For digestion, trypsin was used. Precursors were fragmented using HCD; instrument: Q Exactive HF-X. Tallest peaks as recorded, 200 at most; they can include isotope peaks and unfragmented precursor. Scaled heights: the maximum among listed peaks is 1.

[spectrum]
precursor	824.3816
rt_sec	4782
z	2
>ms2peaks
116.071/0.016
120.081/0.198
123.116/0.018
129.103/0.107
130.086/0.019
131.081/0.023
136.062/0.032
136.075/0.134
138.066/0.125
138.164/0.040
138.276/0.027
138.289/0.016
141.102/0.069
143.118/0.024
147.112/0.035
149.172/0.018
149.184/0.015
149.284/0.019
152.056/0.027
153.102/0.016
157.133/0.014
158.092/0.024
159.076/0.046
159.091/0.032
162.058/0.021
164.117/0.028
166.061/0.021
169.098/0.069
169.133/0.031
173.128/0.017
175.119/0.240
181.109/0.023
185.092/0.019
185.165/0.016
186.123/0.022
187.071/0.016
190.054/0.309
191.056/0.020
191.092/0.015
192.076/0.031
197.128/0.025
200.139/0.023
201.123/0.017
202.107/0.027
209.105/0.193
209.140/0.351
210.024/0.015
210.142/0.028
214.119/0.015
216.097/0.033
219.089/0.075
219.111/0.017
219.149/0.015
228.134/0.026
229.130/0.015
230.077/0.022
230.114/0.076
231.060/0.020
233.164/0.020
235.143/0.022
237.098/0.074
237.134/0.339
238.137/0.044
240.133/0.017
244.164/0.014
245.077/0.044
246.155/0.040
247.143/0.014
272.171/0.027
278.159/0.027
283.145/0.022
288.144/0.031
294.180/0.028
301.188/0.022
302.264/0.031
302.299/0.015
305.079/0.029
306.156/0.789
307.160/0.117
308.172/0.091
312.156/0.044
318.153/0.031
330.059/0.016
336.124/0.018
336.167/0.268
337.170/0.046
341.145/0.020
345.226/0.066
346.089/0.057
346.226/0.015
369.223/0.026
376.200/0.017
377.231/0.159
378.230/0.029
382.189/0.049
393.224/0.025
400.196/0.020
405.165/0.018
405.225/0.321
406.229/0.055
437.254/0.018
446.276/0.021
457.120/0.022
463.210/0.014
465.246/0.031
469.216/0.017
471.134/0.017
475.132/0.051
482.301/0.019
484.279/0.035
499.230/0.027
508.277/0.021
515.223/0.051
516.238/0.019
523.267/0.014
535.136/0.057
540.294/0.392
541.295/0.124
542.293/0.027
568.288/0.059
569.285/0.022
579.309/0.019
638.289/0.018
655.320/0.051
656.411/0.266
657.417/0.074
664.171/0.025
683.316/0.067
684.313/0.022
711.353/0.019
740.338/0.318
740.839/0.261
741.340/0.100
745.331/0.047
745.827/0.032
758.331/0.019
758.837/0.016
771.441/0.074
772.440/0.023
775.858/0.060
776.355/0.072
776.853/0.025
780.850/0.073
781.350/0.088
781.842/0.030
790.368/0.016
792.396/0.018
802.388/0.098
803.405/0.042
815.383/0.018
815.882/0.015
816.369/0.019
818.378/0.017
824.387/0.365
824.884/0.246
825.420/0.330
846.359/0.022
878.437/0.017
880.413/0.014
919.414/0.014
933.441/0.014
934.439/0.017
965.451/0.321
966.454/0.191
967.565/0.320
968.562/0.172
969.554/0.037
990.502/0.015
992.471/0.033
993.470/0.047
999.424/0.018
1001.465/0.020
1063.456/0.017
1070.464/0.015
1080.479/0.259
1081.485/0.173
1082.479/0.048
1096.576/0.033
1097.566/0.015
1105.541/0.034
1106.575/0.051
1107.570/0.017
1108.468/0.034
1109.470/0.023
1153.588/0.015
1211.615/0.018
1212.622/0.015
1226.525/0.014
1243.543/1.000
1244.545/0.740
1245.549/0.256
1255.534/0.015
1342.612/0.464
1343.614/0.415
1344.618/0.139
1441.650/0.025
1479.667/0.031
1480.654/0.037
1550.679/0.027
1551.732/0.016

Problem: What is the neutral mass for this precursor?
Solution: First m/z − 1.00728, then × 2: 1646.749 Da.

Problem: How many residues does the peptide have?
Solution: Residues: 13.

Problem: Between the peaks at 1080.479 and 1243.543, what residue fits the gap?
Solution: Spacing 163.064 -> tyrosine (Y), residue mass 163.063.

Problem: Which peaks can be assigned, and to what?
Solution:
120.081 → Imm-F
136.075 → Imm-Y
141.102 → a2
158.092 → y1-NH3
169.098 → b2
175.119 → y1
181.109 → int. AH-CO
209.105 → int. AH
209.140 → int. HV-CO
210.142 → int. HV-CO isotope
219.111 → int. FA
229.130 → y2-NH3
237.134 → int. HV
238.137 → int. HV isotope
246.155 → y2
278.159 → a3
288.144 → b3-H2O
306.156 → b3
307.160 → b3 isotope
308.172 → int. AHV
376.200 → y3-NH3
377.231 → a4
378.230 → a4 isotope
393.224 → y3
400.196 → int. HVY
405.225 → b4
406.229 → b4 isotope
515.223 → int. HVYD
523.267 → y4-NH3
540.294 → y4
541.295 → y4 isotope
542.293 → y4 2nd isotope
568.288 → b5
638.289 → y5-NH3
655.320 → y5
683.316 → b6
684.313 → b6 isotope
740.338 → y11^2+
740.839 → y11^2+ isotope
741.340 → y11^2+ 2nd isotope
775.858 → y12^2+
776.355 → y12^2+ isotope
776.853 → y12^2+ 2nd isotope
802.388 → y6
815.383 → prec-H2O^2+
815.882 → prec-H2O^2+ isotope
824.387 → prec^2+
824.884 → prec^2+ isotope
965.451 → y7
966.454 → y7 isotope
1063.456 → y8-NH3
1080.479 → y8
1081.485 → y8 isotope
1082.479 → y8 2nd isotope
1108.468 → b9
1109.470 → b9 isotope
1226.525 → y9-NH3
1243.543 → y9
1244.545 → y9 isotope
1245.549 → y9 2nd isotope
1255.534 → b10
1342.612 → y10
1343.614 → y10 isotope
1344.618 → y10 2nd isotope
1479.667 → y11

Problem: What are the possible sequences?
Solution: PAHVYDYFDFFAR - 0.99